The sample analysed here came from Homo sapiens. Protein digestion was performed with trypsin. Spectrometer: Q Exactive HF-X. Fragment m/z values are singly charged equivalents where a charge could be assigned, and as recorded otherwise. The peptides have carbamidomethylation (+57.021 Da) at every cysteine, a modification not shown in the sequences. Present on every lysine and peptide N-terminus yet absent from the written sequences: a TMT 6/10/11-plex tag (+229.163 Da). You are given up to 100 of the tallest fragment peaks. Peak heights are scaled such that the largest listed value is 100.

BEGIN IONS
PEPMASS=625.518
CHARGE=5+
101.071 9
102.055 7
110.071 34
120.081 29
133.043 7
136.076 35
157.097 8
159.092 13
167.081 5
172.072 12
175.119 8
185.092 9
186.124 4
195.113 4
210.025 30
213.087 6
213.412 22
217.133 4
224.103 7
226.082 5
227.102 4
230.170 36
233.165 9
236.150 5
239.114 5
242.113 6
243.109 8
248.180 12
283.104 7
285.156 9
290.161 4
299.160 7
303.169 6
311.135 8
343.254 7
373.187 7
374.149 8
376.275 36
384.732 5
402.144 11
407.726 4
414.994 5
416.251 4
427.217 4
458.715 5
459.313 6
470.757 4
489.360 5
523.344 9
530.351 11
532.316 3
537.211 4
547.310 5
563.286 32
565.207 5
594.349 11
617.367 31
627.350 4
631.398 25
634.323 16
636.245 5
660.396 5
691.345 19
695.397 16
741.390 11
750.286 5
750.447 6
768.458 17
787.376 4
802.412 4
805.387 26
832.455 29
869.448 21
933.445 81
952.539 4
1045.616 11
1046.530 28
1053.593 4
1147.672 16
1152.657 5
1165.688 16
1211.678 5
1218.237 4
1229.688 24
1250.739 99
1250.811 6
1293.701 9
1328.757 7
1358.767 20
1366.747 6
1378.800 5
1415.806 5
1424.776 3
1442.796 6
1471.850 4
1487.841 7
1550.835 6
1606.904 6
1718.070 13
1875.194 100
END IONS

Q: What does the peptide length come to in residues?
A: Length: 24 residues.

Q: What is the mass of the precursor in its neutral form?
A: With 1.00728 as the proton mass, (m/z − 1.00728) × 5 = 3122.554 Da.

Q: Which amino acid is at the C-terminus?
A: Lysine, i.e. K.

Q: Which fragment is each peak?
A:
376.275 → y1
594.349 → y3
695.397 → y4
832.455 → y5
1229.688 → y9
1328.757 → y10
1442.796 → y11
416.251 → b1
563.286 → b2
634.323 → b3
691.345 → b4
805.387 → b5
933.445 → b6
1046.530 → b7
459.313 → y2-CH4SO
530.351 → y3-CH4SO
631.398 → y4-CH4SO
768.458 → y5-CH4SO
407.726 → y5-H2O 2+
1165.688 → y9-CH4SO
1211.678 → y9-H2O
1378.800 → y11-CH4SO
627.350 → b4-CH4SO
741.390 → b5-CH4SO
787.376 → b5-H2O
869.448 → b6-CH4SO
224.103 → PSG-H2O internal
242.113 → PSG internal
243.109 → AGN internal
285.156 → ANV internal
402.144 → PSGC internal
565.207 → PSGCY internal
636.245 → PSGCYA internal
101.071 → imm(Q)
110.071 → imm(H)
133.043 → imm(C(cam))
136.076 → imm(Y)
159.092 → imm(W)
230.170 → tag ion

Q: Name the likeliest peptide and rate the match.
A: {"WM[+15.9949]AGNQLPSGCYANVGNLLHTAM[+15.9949]K": "99%"}

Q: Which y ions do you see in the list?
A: y1, y3, y4, y5, y9, y10 and y11.

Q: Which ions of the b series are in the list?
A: b1, b2, b3, b4, b5, b6 and b7.

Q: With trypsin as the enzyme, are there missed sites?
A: There are none.

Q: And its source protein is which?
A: Alpha-2-macroglobulin-like protein 1 (A2ML1, A8K2U0), residues 1065 to 1088.